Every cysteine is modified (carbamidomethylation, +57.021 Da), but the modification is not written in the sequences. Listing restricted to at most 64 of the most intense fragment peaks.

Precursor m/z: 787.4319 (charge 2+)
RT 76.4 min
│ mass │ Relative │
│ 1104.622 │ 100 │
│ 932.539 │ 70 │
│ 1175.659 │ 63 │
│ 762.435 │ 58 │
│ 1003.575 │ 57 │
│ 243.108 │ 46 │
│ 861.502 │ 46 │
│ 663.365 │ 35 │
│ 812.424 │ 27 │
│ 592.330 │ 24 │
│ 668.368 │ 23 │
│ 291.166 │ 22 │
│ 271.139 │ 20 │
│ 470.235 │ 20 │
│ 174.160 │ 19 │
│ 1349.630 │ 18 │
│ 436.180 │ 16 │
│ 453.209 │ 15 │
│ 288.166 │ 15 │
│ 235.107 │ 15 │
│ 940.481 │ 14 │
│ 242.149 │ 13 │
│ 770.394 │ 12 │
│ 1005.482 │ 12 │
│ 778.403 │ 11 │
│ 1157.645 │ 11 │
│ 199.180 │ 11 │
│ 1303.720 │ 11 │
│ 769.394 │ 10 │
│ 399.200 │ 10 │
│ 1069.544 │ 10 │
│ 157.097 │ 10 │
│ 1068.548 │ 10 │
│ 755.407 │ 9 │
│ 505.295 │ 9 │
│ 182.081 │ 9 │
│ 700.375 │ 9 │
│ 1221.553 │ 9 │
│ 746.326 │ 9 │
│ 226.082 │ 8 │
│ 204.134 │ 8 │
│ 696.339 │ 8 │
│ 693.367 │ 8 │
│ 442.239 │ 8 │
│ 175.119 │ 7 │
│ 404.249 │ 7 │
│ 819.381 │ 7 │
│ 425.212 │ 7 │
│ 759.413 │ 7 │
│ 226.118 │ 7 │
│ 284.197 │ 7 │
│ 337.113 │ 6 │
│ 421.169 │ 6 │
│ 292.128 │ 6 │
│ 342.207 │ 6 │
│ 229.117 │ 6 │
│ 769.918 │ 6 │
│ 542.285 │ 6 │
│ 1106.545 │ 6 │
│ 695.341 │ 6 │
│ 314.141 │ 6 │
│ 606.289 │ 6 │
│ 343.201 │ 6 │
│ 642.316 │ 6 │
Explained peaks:
ion	m/z
y12	1104.622
y10	932.539
y13	1175.659
y8	762.435
y11	1003.575
int(NQ)	243.108
y9	861.502
y7	663.365
b9	812.424
y6	592.330
y3	291.166
b3	271.139
b5	470.235
b5-NH3	453.209
int(AAV)	242.149
y13-H2O	1157.645
y14	1303.720
b4	399.200
b2	157.097
y5	505.295
y15-H2O²⁺	700.375
y2	204.134
a5	442.239
y4	404.249
b8-H2O	695.341
b7	642.316
Top candidate: GVNQATAAVVASTISGK
Match probability: 99%
Close rivals: none in contention
Modifications: none
Molecular formula: C66H116N20O24
Precursor mass error: +1.3 ppm
Matched intensity: 66%
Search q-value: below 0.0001
Measured neutral mass: 1572.849 Da
Looks chimeric with: ILGADTSVDLEETGR [z=2] - y1 175.119, b3 284.197, y7 819.381, y9 1005.482, y11 1221.553

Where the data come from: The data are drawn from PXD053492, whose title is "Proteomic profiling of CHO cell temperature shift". Species of origin: Cricetulus griseus. Sample conditions: strain: CHO-K1 (monoclonal antibody producing); material: cells; medium: SFM-II; treatment: temperature shift to 31 °C. Digestion of the proteins employed trypsin. The instrument in this experiment was Orbitrap Eclipse; ions were fragmented by HCD.